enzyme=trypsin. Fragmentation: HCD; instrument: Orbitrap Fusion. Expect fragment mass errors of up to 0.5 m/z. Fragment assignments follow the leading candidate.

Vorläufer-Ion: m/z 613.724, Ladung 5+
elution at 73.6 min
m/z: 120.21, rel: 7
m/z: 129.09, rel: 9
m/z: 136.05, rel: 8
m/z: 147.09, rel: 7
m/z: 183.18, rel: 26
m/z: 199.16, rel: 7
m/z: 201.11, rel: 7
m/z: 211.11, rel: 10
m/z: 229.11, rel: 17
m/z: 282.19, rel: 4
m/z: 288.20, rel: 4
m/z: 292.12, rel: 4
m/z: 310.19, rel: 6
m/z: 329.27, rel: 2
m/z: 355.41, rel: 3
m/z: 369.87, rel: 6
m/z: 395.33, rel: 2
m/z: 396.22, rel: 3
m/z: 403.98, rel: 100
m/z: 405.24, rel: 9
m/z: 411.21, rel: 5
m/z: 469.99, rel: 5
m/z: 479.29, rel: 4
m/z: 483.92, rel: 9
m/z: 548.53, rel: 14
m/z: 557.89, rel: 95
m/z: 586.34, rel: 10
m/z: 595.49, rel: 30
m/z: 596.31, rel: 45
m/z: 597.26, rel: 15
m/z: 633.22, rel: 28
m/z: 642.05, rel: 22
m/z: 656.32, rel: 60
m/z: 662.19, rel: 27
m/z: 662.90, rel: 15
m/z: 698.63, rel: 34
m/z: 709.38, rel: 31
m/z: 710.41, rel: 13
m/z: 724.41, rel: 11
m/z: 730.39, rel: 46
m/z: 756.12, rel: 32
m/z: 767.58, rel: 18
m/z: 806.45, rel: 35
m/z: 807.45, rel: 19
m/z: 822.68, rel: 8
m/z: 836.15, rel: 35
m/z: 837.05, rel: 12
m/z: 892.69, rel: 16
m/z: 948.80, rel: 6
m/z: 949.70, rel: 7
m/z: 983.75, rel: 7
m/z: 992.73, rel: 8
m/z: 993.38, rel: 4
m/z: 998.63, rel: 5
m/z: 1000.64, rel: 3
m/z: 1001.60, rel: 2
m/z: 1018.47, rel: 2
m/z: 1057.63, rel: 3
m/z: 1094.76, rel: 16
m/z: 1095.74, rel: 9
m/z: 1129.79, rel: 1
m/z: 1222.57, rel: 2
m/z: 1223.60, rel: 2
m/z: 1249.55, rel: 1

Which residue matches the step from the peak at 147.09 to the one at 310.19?
Taking the difference yields 163.10, in agreement with tyrosine (Y), residue mass 163.06.

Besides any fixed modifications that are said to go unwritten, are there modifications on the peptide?
The answer is no.

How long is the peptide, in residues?
27 residues.

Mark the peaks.
ion	m/z
y(1)	147.09
y(2)	310.19
y(3)	411.21
y(5)	596.31
y(6)	709.38
y(6)++	355.41
y(7)	806.45
y(7)++	403.98
b(7)++	369.87
b(9)++	483.92
b(13)++	767.58
b(14)++	836.15
b(15)++	892.69
b(15)+++	595.49
b(16)+++	633.22
b(17)++	992.73
b(17)+++	662.19
b(19)++	1094.76
b(19)+++	730.39
y(2)-H2O	292.12
b(17)-H2O++	983.75
a(1) or y(1)-H2O	129.09
y(15)-H2O+++ or b(10)-H2O++	548.53
imm(F)	120.21
imm(Y)	136.05
y(5) isotope	597.26
y(6) isotope	710.41
y(7) isotope	807.45

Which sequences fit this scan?
#1 RGEGKPLEVFQYEHILSFGAPLANTYK (99%)

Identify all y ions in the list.
y1, y2, y3, y5, y6 and y7.

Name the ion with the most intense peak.
Ion: y(7)++. m/z: 403.98. Corresponds to the last 7 residues (PLANTYK), charge 2+.